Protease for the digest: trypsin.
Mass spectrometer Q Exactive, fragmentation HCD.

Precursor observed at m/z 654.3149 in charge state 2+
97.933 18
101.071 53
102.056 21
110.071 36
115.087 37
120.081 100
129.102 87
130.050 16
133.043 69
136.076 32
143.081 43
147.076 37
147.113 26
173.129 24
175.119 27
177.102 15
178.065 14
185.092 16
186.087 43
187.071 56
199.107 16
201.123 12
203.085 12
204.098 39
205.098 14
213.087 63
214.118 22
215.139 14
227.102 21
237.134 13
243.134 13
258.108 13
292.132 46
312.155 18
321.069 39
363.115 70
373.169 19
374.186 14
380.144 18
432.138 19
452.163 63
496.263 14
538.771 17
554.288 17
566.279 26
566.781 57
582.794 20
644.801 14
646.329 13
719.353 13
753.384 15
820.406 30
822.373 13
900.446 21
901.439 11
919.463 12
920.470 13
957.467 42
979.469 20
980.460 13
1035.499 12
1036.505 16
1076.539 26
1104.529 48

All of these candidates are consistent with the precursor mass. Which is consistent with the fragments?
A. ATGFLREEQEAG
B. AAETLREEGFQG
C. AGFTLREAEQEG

B, that is, AAETLREEGFQG. b and y ions matched to peaks: 1 for A, 8 for B and 0 for C.

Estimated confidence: 0.99
Marked peaks: 101.07 -> immonium Q; 102.06 -> immonium E; 115.09 -> a2; 120.08 -> immonium F; 143.08 -> b2; 186.09 -> y2-18; 187.07 -> y2-17; 204.10 -> y2; 373.17 -> b4; 753.38 -> b7-18; 822.37 -> y7; 900.45 -> b8; 957.47 -> b9; 1036.51 -> y9; 1076.54 -> a10; 1104.53 -> b10